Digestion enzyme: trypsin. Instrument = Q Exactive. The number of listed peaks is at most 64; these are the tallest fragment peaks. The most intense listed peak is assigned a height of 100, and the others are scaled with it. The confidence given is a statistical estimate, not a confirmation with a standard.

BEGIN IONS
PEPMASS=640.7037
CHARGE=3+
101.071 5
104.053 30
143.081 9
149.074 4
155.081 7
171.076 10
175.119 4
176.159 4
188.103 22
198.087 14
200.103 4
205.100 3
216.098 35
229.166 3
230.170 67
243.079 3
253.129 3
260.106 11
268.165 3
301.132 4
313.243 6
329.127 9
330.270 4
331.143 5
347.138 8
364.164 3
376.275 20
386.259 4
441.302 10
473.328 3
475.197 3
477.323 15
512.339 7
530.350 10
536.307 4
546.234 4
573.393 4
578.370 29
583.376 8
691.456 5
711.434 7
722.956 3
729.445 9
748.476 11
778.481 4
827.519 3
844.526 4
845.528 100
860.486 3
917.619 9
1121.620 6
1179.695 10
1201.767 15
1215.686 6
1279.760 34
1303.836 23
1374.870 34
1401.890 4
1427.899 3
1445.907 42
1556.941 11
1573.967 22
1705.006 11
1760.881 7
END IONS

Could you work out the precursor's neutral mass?
Mass (neutral) 1919.089 Da, computed as (m/z − 1.00728) × 3.

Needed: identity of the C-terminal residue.
K, that is, lysine.

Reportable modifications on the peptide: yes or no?
Yes - a TMT 6/10/11-plex tag on K8 and a TMT 6/10/11-plex tag on K14.

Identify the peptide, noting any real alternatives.
NTMQAATK[TMT6plex]PGITTK[TMT6plex], 0.99

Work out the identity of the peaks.
imm Q at 101.071, imm M at 104.053, AA internal at 143.081, PG internal at 155.081, a2 at 188.103, b2-H2O at 198.087, QA internal at 200.103, b2 at 216.098, tag ion at 230.170, MQ internal at 260.106, PGI internal at 268.165, b3-H2O at 329.127, MQA internal at 331.143, b3 at 347.138, y1 at 376.275, b4 at 475.197, y2 at 477.323, K[TMT6plex]PG internal at 512.339, ATK[TMT6plex] internal at 530.350, b5 at 546.234, y3 at 578.370, y4 at 691.456, y5 at 748.476, y11-H2O++ at 778.481, y6-H2O at 827.519, y6 at 845.528, y8 at 1303.836, y9 at 1374.870, y10-H2O at 1427.899, y10 at 1445.907, y11-NH3 at 1556.941, y11 at 1573.967, y12 at 1705.006